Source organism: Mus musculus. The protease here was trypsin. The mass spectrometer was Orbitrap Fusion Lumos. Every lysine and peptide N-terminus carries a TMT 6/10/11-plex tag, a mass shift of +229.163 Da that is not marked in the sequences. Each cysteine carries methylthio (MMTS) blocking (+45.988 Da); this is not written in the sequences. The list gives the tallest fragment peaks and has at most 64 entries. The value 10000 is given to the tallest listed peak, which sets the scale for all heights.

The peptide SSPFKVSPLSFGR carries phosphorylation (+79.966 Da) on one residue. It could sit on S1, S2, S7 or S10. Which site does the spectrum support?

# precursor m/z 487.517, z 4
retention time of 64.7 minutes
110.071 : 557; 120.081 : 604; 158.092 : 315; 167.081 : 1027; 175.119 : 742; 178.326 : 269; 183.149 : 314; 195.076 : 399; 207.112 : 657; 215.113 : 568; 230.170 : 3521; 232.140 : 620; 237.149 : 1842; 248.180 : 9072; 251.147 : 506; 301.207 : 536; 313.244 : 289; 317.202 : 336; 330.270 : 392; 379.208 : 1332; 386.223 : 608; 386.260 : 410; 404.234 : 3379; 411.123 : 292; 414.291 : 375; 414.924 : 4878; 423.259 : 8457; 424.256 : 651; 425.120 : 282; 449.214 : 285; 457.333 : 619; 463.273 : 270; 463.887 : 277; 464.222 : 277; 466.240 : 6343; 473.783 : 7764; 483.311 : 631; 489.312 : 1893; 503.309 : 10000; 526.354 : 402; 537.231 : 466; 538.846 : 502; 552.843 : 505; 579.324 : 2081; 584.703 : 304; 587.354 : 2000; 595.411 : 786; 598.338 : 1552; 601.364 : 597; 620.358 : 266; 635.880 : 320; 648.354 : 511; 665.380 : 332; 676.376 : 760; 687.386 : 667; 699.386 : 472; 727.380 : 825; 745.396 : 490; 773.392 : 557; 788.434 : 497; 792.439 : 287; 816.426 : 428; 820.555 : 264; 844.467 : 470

What is seen for y4 at 466.240, y5 at 579.324 and y6 at 676.376 fits S7 and does not fit S10. Modification at S7 explains b2 at 404.234, b5^2 at 503.309 and b4 at 648.354; modification at S2 does not. ion(s): b2 at 404.234, b5^2 at 503.309 and b4 at 648.354 | fits: S7 | does not fit: S1. Site: S7. Peptide: SSPFKVS(ph)PLSFGR.

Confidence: 0.99
Annotated peaks: 503.309 [b5^2], 466.240 [y4], 230.170 [intact tag], 404.234 [b2], 579.324 [y5], 587.354 [b7-98^2], 379.208 [y3], 676.376 [y6], 175.119 [y1], 232.140 [y2], 386.223 [b2-18], 120.081 [Imm-F], 601.364 [y9-98^2], 215.113 [y2-17], 648.354 [b4], 552.843 [b6^2], 745.396 [y7-98], 844.467 [y8-98], 317.202 [b1], 635.880 [b8-98^2], 158.092 [y1-17], 449.214 [y4-17], 620.358 [a4]